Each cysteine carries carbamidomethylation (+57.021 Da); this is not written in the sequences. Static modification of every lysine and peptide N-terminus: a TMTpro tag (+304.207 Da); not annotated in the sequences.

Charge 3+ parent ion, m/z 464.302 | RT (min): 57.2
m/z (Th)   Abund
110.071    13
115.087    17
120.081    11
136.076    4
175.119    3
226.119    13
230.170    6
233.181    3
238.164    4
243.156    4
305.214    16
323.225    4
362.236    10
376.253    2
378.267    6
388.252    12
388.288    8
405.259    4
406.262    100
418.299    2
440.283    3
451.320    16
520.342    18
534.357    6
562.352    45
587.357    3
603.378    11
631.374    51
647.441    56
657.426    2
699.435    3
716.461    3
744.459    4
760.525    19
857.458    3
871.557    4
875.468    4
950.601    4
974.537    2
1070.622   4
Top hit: TPQILT[Dehydrated]K
How sure: very likely
Modifications: dehydration on T6
Formula: C52[13C]14H113N11[15N]4O16
Share of listed intensity explained: 61%
Bond coverage: 5 of 6
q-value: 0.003
Observed mass: 1389.884 Da
Interpreted peaks:
  451.32 y1+
  534.36 y2+
  647.44 y3+
  760.53 y4+
  406.26 b1+
  631.37 b3+
  744.46 b4+
  871.56 y5-NH3+
  378.27 a1+
  603.38 a3+
  716.46 a4+
  226.12 internal PQ
  305.21 cleaved tag

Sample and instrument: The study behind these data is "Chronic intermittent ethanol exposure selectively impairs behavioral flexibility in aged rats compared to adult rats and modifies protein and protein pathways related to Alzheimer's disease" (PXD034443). Sample species: Rattus norvegicus. Proteins were proteolysed with trypsin. Analysis was carried out on Q Exactive HF.